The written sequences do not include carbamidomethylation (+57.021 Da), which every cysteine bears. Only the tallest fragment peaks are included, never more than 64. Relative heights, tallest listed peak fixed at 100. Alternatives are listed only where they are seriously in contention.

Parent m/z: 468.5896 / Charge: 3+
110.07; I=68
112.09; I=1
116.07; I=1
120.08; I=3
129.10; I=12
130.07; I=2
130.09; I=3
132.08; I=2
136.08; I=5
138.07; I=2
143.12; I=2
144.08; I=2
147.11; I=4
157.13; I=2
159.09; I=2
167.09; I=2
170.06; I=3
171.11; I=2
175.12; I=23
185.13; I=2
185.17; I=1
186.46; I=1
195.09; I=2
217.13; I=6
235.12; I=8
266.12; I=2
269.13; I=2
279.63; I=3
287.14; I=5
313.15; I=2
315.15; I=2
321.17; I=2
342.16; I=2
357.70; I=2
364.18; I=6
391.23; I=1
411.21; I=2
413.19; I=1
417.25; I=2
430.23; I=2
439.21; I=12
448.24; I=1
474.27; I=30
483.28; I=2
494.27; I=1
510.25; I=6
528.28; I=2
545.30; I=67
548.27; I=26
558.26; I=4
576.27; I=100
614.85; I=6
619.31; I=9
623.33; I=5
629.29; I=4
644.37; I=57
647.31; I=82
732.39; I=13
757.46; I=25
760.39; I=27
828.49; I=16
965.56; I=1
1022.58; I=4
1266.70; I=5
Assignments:
- 175.12: y1
- 417.25: y3
- 474.27: y4
- 545.30: y5
- 644.37: y6
- 757.46: y7
- 828.49: y8
- 965.56: y9
- 483.28: y9^2+
- 1022.58: y10
- 1266.70: y12
- 235.12: b2
- 439.21: b4
- 576.27: b5
- 647.31: b6
- 760.39: b7
- 430.23: b8^2+
- 494.27: b10^2+
- 287.14: y2-NH3
- 528.28: y5-NH3
- 364.18: b3-H2O
- 558.26: b5-H2O
- 279.63: b5-H2O^2+
- 629.29: b6-H2O
- 315.15: b6-H2O^2+
- 411.21: a4
- 548.27: a5
- 619.31: a6
- 732.39: a7
- 143.12: int(VA-CO)
- 157.13: int(AL-CO)
- 167.09: int(GH-CO)
- 171.11: int(VA)
- 185.13: int(AL)
- 195.09: int(GH)
- 266.12: int(GHA)
- 342.16: int(FGH)
- 413.19: int(FGHA)
- 510.25: int(PFGHA)
- 623.33: int(PFGHAL)
- 110.07: H immonium
- 112.09: R-NH3 immonium
- 120.08: F immonium
Possible sequences:
1. HPFGHALVAGIER - 99%
PTMs: none
Formula: C64H98N20O16
Precursor error: +0.0 ppm
Bond coverage: 11 of 12
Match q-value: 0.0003
Source protein: 60S ribosomal protein L27 (BJF96_g5048, A0A2J8EWI2)
Peptide ends: one end was not made by the enzyme
Residues the ladder does not order: I11-E12

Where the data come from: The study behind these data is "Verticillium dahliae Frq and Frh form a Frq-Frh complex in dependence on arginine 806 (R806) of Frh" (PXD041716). Organism(s): Verticillium dahliae JR2. The sample: strain: JR2; material: mycelium; medium: simulated xylem medium; time: 2 days; extract: GFP pull-down eluate. Proteolytic enzyme: trypsin. Mass spectrometer used: Q Exactive HF. Where isotope peaks gave a fragment's charge, it was converted to its singly charged m/z.